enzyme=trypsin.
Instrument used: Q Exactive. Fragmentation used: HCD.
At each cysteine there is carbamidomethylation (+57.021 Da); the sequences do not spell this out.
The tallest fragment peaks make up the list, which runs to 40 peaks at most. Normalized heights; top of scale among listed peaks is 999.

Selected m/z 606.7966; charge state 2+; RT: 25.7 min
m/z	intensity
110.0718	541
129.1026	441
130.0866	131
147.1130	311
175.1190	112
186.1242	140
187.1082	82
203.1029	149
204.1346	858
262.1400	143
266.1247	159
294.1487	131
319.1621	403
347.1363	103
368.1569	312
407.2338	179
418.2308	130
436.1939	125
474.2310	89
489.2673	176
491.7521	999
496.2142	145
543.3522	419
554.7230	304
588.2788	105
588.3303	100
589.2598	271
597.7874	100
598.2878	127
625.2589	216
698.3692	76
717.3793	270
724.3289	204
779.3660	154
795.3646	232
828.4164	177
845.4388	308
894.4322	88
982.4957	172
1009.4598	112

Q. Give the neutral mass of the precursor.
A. Result 1211.579 Da; calc: (m/z − 1.00728) × 2.

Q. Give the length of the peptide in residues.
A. Its length is 11 residues.

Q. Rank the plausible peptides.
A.
- TEHQEVAVDGK	99%

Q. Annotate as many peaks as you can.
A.
110.0718 → imm(H)
129.1026 → y(1)-H2O
130.0866 → y(1)-NH3
147.1130 → y(1)
186.1242 → y(2)-H2O
187.1082 → y(2)-NH3
203.1029 → a(2)
204.1346 → y(2)
266.1247 → internal HQ
319.1621 → y(3)
368.1569 → b(3)
418.2308 → y(4)
489.2673 → y(5)
491.7521 → y(9)^2
496.2142 → b(4)
588.3303 → y(6)
597.7874 → precursor-H2O^2
598.2878 → precursor-NH3^2
625.2589 → b(5)
717.3793 → y(7)
724.3289 → b(6)
795.3646 → b(7)
828.4164 → y(8)-NH3
845.4388 → y(8)
894.4322 → b(8)
982.4957 → y(9)
1009.4598 → b(9)

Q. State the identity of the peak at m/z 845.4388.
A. m/z 845.4388: y(8), the last 8 residues (QEVAVDGK), charge 1+.

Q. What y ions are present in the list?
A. y1, y2, y3, y4, y5, y6, y7, y8 and y9.

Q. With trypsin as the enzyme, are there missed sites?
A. None present.

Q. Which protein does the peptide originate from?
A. Poly [ADP-ribose] polymerase 1 (PARP1, P26446, Gallus gallus), residues 484 to 494.